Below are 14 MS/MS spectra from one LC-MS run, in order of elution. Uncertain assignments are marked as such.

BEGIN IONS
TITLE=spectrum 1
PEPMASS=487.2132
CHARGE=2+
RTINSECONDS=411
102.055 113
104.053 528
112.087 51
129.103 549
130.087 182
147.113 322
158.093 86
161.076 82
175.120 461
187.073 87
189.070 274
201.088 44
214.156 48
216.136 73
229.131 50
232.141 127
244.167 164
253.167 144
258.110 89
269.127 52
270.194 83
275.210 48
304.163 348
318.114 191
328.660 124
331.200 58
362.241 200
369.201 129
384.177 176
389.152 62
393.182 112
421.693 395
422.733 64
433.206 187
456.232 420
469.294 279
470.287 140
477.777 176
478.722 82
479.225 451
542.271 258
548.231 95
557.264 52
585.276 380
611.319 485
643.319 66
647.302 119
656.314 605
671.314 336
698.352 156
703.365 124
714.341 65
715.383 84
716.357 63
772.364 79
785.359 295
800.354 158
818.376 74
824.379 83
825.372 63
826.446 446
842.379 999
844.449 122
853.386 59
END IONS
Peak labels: 175.120 is y1 +R | 232.141 is y2 +G | 369.201 is y3 +H | 456.232 is y4 +S | 585.276 is y5 +E | 656.314 is y6 +A | 328.660 is y6++ | 785.359 is y7 +E | 393.182 is y7++ | 842.379 is y8 +G | 421.693 is y8++ | 189.070 is b2 +MG | 318.114 is b3 +E | 389.152 is b4 +A | 158.093 is y1-NH3 | 384.177 is y7-H2O++ | 161.076 is a2 | 187.073 is internal-GE | 201.088 is internal-EA | 258.110 is internal-GEA | 102.055 is immonium E | 104.053 is immonium M | 112.087 is immonium R-NH3
Proposed peptide: MGEAESHGR 99%

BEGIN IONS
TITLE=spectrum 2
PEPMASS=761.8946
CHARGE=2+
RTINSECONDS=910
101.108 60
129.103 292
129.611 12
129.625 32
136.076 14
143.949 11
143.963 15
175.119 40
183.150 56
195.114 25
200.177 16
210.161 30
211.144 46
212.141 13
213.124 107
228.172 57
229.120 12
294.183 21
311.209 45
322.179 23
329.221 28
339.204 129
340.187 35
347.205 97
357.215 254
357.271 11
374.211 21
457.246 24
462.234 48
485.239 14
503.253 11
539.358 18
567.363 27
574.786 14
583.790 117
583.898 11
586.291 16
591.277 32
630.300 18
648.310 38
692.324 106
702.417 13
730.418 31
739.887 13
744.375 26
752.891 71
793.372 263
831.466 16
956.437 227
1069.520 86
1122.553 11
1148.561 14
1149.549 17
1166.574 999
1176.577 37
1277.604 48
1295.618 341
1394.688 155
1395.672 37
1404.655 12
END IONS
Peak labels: 175.119 is y1 +R | 347.205 is y3 +AT | 462.234 is y4 +D | 591.277 is y5 +E | 692.324 is y6 +T | 793.372 is y7 +T | 956.437 is y8 +Y | 1069.520 is y9 +L | 1166.574 is y10 +P | 583.790 is y10++ | 1295.618 is y11 +E | 648.310 is y11++ | 1394.688 is y12 +V | 228.172 is b2 +KV | 357.215 is b3 +E | 730.418 is b6 +PLY | 831.466 is b7 +T | 1176.577 is b10 +TED | 1148.561 is y10-H2O | 1149.549 is y10-NH3 | 574.786 is y10-H2O++ | 1277.604 is y11-H2O | 210.161 is b2-H2O | 211.144 is b2-NH3 | 339.204 is b3-H2O | 340.187 is b3-NH3 | 101.108 is a1 | 200.177 is a2 | 329.221 is a3 | 702.417 is a6 | 752.891 is precursor-H2O++ | 229.120 is internal-VE | 374.211 is internal-PLY | 503.253 is internal-EPLY | 136.076 is immonium Y
Proposed peptide: KVEPLYTTEDATR 99%

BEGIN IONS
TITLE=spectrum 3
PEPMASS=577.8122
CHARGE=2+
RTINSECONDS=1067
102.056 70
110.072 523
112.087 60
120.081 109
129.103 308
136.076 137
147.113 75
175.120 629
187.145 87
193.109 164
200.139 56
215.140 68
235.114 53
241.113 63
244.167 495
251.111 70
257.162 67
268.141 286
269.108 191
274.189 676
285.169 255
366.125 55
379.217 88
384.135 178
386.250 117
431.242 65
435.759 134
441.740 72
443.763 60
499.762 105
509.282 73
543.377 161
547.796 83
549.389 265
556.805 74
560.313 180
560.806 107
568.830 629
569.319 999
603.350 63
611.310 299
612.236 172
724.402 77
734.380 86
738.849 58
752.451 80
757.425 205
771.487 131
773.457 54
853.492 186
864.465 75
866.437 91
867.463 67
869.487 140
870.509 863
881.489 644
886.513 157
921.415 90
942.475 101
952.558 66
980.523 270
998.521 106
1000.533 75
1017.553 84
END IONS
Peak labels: 175.120 is y1 +R | 543.377 is y4 +LVR | 771.487 is y6 +LD | 386.250 is y6++ | 886.513 is y7 +D | 443.763 is y7++ | 1017.553 is y8 +M | 509.282 is y8++ | 269.108 is b2 +HM | 384.135 is b3 +D | 869.487 is y7-NH3 | 1000.533 is y8-NH3 | 366.125 is b3-H2O | 241.113 is a2 | 110.072 is immonium H | 112.087 is immonium R-NH3
Proposed peptide: HMDLDLVRR 99%
Another precursor seems to contribute: QRPGLSLEVR, charge 2, m/z 577.84; its peaks: 274.189 is y2 | 285.169 is b2 | 603.350 is y5 | 773.457 is y7 | 870.509 is y8 | 881.489 is b8

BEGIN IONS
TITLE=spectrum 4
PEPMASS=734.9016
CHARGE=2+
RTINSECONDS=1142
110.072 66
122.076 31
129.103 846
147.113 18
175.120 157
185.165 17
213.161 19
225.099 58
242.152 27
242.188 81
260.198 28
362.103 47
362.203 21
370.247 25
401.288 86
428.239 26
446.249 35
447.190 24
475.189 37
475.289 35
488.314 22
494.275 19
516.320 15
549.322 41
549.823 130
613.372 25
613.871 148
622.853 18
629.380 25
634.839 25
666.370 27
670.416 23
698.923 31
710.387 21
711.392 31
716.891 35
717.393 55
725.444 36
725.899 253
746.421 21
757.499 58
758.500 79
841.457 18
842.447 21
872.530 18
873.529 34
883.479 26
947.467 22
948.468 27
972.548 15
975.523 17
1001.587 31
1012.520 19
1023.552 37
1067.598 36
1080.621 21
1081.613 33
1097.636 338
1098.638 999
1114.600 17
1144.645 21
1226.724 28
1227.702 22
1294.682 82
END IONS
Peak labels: 175.120 is y1 +R | 446.249 is y3 +RD | 975.523 is y8 | 622.853 is y11++ +LGV | 666.370 is y12++ +S | 225.099 is b2 +HS | 494.275 is b5 +LGV | 1023.552 is b10 | 1294.682 is b12 +RD | 428.239 is y3-H2O | 725.899 is precursor-H2O++ | 110.072 is immonium H
Proposed peptide: HSLGVTLLSDRDR 90%
Another precursor seems to contribute: AGLKPQDKLDIIR, charge 2, m/z 733.94; its peaks: 242.152 is b3 | 370.247 is b4 | 401.288 is y3 | 516.320 is y4 | 710.387 is b7 | 757.499 is y6 | 1097.636 is y9

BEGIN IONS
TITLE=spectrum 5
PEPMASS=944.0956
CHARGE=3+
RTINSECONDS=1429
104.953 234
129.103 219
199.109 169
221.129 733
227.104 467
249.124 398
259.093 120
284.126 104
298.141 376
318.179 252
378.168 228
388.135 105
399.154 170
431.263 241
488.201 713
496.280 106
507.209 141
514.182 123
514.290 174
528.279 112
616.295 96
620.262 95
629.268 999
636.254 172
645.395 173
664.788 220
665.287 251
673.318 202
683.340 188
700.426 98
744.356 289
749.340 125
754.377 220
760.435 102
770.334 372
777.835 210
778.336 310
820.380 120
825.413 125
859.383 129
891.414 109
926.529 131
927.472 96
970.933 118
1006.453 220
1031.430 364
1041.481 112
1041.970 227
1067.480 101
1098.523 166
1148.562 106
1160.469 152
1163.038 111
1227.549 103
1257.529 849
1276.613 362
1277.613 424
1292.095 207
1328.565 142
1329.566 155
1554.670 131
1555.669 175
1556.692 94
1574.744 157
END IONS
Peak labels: 488.201 is y5 | 616.295 is y6 +K | 673.318 is y7 +G | 744.356 is y8 +A | 859.383 is y9 +D | 1031.430 is y11 +GD | 1160.469 is y12 +E | 1257.529 is y13 +P | 629.268 is y13++ | 1328.565 is y14 +A | 664.788 is y14++ | 1554.670 is y16 +PE | 777.835 is y16++ | 1041.481 is y21++ | 249.124 is b2 +TF | 378.168 is b3 +E | 507.209 is b4 +E | 636.254 is b5 +E | 749.340 is b6 +L | 820.380 is b7 +A | 891.414 is b8 +A | 1148.562 is b10 +KE | 1276.613 is b11 +Q | 620.262 is y13-H2O++ | 1163.038 is b22-H2O++ | 221.129 is a2 | 199.109 is internal-PE-CO | 227.104 is internal-PE | 259.093 is internal-EE | 284.126 is internal-PEG | 298.141 is internal-PEA | 388.135 is internal-EEE | 399.154 is internal-PEGD | 514.182 is internal-PEGDD | 665.287 is y14++ isotope | 778.336 is y16++ isotope | 1277.613 is b11 isotope | 1329.566 is y14 isotope | 1555.669 is y16 isotope
Proposed peptide: TFEEELAAKEQPEAPEGDDAGKPGEDA 99%

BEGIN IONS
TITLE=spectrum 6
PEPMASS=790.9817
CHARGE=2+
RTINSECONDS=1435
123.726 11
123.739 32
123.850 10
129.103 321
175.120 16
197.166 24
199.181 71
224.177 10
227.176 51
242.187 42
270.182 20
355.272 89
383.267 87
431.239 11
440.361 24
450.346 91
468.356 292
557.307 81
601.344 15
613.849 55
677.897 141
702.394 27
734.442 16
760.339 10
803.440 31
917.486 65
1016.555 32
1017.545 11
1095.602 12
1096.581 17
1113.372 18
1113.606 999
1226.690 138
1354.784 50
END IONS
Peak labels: 175.120 is y1 +R | 431.239 is y4 +NAA | 601.344 is y6 +AV | 702.394 is y7 +T | 803.440 is y8 +T | 917.486 is y9 +N | 1016.555 is y10 +V | 1113.606 is y11 +P | 557.307 is y11++ | 1226.690 is y12 +L | 613.849 is y12++ | 1354.784 is y13 +K | 677.897 is y13++ | 734.442 is y14++ +I | 227.176 is b2 +II | 355.272 is b3 +K | 468.356 is b4 +L | 1095.602 is y11-H2O | 1096.581 is y11-NH3 | 450.346 is b4-H2O | 199.181 is a2 | 440.361 is a4 | 242.187 is internal-IK
Proposed peptide: IIKLPVNTTAVNAAR 99%

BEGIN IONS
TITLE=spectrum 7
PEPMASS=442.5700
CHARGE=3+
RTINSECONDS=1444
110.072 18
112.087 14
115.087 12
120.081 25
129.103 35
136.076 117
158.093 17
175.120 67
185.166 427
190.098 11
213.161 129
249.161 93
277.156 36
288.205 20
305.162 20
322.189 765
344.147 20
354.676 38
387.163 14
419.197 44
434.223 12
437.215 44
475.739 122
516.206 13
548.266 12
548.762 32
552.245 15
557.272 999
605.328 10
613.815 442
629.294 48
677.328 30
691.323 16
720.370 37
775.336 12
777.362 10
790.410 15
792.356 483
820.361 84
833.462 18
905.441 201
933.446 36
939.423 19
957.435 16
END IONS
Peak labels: 175.120 is y1 +R | 322.189 is y2 +F | 437.215 is y3 +D | 552.245 is y4 +D | 354.676 is y5++ +R | 419.197 is y6++ +E | 475.739 is y7++ +I | 557.272 is y8++ +Y | 613.815 is y9++ +L | 213.161 is b2 +VL | 158.093 is y1-NH3 | 305.162 is y2-NH3 | 691.323 is y5-NH3 | 820.361 is y6-NH3 | 933.446 is y7-NH3 | 548.266 is y8-H2O++ | 548.762 is y8-NH3++ | 185.166 is a2 | 249.161 is internal-LY-CO | 277.156 is internal-LY | 387.163 is internal-RDD | 516.206 is internal-ERDD | 112.087 is immonium R-NH3 | 120.081 is immonium F | 136.076 is immonium Y
Proposed peptide: VLYIERDDFR 99%

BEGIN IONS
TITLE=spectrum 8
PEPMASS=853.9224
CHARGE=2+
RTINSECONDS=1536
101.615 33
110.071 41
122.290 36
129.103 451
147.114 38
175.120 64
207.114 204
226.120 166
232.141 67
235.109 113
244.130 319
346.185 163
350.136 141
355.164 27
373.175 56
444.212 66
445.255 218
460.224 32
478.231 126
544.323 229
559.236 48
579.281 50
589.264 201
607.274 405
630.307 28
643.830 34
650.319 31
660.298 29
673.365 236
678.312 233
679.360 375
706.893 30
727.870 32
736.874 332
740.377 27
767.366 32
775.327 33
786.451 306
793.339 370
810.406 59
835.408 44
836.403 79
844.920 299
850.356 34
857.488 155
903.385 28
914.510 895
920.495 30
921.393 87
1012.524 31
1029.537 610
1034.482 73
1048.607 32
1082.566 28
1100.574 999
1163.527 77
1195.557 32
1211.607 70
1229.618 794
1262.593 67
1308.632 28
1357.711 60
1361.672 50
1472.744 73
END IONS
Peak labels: 175.120 is y1 +R | 232.141 is y2 +G | 346.185 is y3 +N | 445.255 is y4 +V | 544.323 is y5 +V | 673.365 is y6 +E | 786.451 is y7 +L | 857.488 is y8 +A | 914.510 is y9 +G | 1029.537 is y10 +D | 1100.574 is y11 +A | 1229.618 is y12 +E | 1357.711 is y13 +K | 679.360 is y13++ | 1472.744 is y14 +D | 736.874 is y14++ | 810.406 is y15++ +F | 235.109 is b2 +SF | 350.136 is b3 +D | 478.231 is b4 +K | 607.274 is b5 +E | 678.312 is b6 +A | 793.339 is b7 +D | 850.356 is b8 +G | 921.393 is b9 +A | 1034.482 is b10 +L | 1163.527 is b11 +E | 1262.593 is b12 +V | 1361.672 is b13 +V | 1082.566 is y11-H2O | 1211.607 is y12-H2O | 727.870 is y14-H2O++ | 460.224 is b4-H2O | 589.264 is b5-H2O | 660.298 is b6-H2O | 775.327 is b7-H2O | 903.385 is b9-H2O | 207.114 is a2 | 579.281 is a5 | 650.319 is a6 | 844.920 is precursor-H2O++ | 244.130 is internal-DK | 355.164 is internal-DKE-H2O | 373.175 is internal-DKE | 444.212 is internal-DKEA
Proposed peptide: SFDKEADGALEVVNGR 99%

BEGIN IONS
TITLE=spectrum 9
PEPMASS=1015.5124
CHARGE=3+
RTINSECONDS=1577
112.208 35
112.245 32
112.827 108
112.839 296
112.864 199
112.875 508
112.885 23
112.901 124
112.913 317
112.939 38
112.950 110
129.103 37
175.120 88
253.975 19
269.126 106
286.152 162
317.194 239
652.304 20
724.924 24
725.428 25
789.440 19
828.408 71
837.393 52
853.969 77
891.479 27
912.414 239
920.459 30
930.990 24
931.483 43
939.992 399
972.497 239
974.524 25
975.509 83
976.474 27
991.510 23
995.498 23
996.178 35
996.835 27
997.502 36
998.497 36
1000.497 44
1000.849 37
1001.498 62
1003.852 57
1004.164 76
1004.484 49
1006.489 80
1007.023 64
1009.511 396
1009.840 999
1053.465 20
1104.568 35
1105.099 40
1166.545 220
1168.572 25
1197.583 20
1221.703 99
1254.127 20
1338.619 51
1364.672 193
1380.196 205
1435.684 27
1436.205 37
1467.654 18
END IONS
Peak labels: 175.120 is y1 +R | 317.194 is y3 +AA | 652.304 is y6 +GYD | 837.393 is y8 +NA | 1053.465 is y10 +SE | 1166.545 is y11 +L | 1338.619 is y13 +GD | 1467.654 is y14 +E | 912.414 is y17++ +ARE | 1380.196 is y26++ | 920.459 is y26+++ | 972.497 is y27+++ +R | 286.152 is b2 +ER | 1221.703 is b11 | 724.924 is b13++ +AR | 789.440 is b14++ +E | 853.969 is b15++ +E | 939.992 is b17++ +GD | 1104.568 is b20++ +LSE | 1364.672 is b25++ | 1435.684 is b27++ +AA | 269.126 is b2-NH3 | 930.990 is b17-H2O++ | 931.483 is b17-NH3++ | 1009.511 is precursor-H2O+++ | 1009.840 is precursor-NH3+++ | 725.428 is b13++ isotope
Proposed peptide: ERPGVIQAIKEAREEGDLSENAGYDAAR 90%

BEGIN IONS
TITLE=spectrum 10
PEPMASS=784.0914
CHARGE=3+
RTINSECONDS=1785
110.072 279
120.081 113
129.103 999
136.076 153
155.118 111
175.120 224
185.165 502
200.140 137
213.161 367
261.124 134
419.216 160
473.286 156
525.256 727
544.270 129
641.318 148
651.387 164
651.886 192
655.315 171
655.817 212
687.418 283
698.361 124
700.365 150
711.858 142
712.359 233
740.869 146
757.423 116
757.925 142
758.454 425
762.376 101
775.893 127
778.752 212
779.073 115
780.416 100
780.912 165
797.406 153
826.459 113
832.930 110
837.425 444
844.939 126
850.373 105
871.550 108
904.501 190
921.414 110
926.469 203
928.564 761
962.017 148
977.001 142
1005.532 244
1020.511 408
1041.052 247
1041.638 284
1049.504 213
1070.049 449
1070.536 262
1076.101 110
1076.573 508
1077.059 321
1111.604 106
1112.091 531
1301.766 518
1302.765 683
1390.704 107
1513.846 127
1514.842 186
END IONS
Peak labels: 175.120 is y1 +R | 780.416 is y15++ | 213.161 is b2 +VI | 1070.536 is y9-NH3 | 185.165 is a2 | 136.076 is immonium Y | 780.912 is y15++ isotope
Proposed peptide: VIVSTYQAVSGTGQKAIDELDR 60%

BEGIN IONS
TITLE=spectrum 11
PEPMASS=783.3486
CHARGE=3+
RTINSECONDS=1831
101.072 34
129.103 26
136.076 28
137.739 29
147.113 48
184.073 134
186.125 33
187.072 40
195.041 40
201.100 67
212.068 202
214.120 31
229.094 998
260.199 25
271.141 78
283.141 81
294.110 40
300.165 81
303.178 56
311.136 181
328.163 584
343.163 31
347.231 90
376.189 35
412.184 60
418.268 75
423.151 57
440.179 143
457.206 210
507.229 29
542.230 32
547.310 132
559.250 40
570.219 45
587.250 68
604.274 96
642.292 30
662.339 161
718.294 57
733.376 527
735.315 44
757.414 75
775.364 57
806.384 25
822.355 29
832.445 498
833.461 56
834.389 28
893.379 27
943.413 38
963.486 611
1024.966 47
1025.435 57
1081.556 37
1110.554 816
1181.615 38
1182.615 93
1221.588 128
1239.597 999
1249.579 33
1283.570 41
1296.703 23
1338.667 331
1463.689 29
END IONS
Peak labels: 303.178 is y2 +QR | 806.384 is y6 | 1283.570 is y10 | 642.292 is y10++ | 943.413 is y15++ | 187.072 is b2 +DA | 559.250 is b5-H2O | 101.072 is immonium Q | 136.076 is immonium Y
Proposed peptide: DAIYNEEMVSFENKEMDQR 90%
Another precursor seems to contribute: NNVEFMVADEASLK, charge 2, m/z 783.88; its peaks: 147.113 is y1 | 229.094 is b2 | 260.199 is y2 | 328.163 is b3 | 347.231 is y3 | 418.268 is y4 | 457.206 is b4 | 547.310 is y5 | 604.274 is b5 | 662.339 is y6 | 733.376 is y7 | 735.315 is b6 | 832.445 is y8 | 834.389 is b7 | 963.486 is y9 | 1110.554 is y10 | 1239.597 is y11 | 1338.667 is y12

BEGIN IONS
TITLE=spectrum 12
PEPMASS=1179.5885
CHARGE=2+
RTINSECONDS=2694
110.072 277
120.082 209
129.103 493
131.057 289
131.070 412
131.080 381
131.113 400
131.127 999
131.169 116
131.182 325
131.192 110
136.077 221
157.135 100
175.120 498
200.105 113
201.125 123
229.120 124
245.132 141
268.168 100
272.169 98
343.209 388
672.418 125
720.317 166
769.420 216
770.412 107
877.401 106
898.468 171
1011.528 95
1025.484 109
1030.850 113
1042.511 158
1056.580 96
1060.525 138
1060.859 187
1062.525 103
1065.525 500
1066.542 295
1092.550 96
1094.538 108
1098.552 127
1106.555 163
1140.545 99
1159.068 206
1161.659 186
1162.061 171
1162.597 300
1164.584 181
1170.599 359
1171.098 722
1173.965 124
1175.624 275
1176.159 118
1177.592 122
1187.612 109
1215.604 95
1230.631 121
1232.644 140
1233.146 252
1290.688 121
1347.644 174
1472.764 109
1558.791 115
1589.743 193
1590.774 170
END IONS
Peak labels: 175.120 is y1 +R | 1042.511 is y10 | 1347.644 is y13 +SSM | 1589.743 is y15 +EL | 1065.525 is y20++ | 229.120 is b2 +VE | 769.420 is b7 | 898.468 is b8 +E | 1011.528 is b9 +L | 1025.484 is y10-NH3 | 201.125 is a2 | 1170.599 is precursor-H2O++ | 120.082 is immonium F | 1171.098 is precursor-H2O++ isotope
Proposed peptide: VEVLGRDELSSMGMGAFASVFR 90%

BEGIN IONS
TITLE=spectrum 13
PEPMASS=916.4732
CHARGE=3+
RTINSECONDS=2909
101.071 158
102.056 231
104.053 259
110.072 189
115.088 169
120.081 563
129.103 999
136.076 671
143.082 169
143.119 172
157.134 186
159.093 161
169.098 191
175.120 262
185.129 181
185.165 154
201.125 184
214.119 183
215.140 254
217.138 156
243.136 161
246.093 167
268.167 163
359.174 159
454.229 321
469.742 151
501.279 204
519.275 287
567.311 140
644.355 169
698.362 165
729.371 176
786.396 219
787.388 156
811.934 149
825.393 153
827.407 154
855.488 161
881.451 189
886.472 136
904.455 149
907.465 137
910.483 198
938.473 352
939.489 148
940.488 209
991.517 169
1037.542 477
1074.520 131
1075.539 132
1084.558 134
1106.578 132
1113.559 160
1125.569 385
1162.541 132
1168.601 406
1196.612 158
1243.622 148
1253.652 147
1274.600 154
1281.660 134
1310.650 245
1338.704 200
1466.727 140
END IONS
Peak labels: 454.229 is y4 | 567.311 is y5 +I | 698.362 is y6 +M | 827.407 is y7 +E | 940.488 is y8 +L | 1125.569 is y10 +GQ | 1196.612 is y11 +A | 1310.650 is y12 +N | 1466.727 is y14 +GV | 825.393 is b7 | 938.473 is b8 +L | 469.742 is b8++ | 1037.542 is b9 +V | 519.275 is b9++ | 1168.601 is b10 +M | 1281.660 is b11 +L | 1338.704 is b12 +G | 811.934 is b15++ +VNA | 904.455 is b17++ +GQ | 129.103 is y1-H2O | 910.483 is precursor-H2O+++ | 101.071 is immonium Q | 102.056 is immonium E | 104.053 is immonium M | 136.076 is immonium Y
Proposed peptide: ARAAYEYLVMLGVNAGQLEMISYGK 99%

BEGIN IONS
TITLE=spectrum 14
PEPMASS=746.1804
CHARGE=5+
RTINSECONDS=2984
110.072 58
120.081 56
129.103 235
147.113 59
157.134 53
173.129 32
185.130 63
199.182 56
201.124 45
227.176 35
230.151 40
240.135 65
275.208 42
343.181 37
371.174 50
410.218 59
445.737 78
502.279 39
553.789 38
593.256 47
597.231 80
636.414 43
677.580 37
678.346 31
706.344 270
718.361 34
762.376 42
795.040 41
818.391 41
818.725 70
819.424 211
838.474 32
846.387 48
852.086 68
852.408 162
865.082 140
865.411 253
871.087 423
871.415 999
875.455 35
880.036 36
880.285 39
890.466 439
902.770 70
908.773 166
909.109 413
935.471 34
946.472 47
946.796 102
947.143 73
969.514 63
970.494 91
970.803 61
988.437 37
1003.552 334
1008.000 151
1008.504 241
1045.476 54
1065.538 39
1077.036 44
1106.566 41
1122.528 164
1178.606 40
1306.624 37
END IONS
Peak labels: 147.113 is y1 +K | 275.208 is y2 +K | 636.414 is y5 +LFT | 838.474 is y7 +SD | 969.514 is y8 +M | 1106.566 is y9 +H | 553.789 is y9++ | 1008.000 is y16++ | 818.391 is y20+++ | 871.087 is y22+++ +GT | 908.773 is y23+++ +L | 946.472 is y24+++ +L | 593.256 is b5 | 706.344 is b6 +I | 819.424 is b7 +L | 410.218 is b7++ | 890.466 is b8 +A | 445.737 is b8++ | 1003.552 is b9 +L | 502.279 is b9++ | 129.103 is y1-H2O | 678.346 is a6 | 110.072 is immonium H | 120.081 is immonium F | 818.725 is y20+++ isotope | 871.415 is y22+++ isotope | 909.109 is y23+++ isotope | 1008.504 is y16++ isotope
Proposed peptide: KYGDEILALLGTADDHPVLHEM(ox)WHMSDLFTKK 90%

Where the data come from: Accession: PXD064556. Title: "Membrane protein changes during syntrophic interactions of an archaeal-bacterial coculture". The study's record names Nitratidesulfovibrio vulgaris str. Hildenborough and Methanococcus maripaludis S2. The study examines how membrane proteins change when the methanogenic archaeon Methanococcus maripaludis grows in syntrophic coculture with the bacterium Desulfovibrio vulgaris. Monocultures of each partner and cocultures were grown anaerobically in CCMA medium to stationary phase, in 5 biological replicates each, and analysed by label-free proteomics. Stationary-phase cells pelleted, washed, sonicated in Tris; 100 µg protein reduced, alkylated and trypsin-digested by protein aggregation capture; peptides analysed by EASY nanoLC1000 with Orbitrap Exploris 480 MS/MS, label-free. Experimental condition: material: whole cells; medium: CCMA medium, anaerobic, 37 °C; time: stationary phase. Digestion: trypsin. Acquisition details: instrument Orbitrap Exploris 480, fragmentation HCD.